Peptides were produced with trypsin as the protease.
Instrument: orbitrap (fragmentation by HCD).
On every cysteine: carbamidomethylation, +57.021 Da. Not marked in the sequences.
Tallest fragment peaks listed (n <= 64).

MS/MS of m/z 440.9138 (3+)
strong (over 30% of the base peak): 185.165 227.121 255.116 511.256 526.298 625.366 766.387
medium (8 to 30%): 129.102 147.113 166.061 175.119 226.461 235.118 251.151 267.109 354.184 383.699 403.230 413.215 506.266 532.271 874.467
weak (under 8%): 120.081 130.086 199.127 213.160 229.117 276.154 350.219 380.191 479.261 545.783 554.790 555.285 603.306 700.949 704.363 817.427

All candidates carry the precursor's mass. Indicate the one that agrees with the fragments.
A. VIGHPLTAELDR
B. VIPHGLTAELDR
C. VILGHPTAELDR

It's B: VIPHGLTAELDR.

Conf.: near certain, 99%
Peak labels: 175.119: y1; 403.230: y3; 532.271: y4; 603.306: y5; 704.363: y6; 817.427: y7; 874.467: y8; 506.266: y9++; 554.790: y10++; 213.160: b2; 545.783: y10-H2O++; 185.165: a2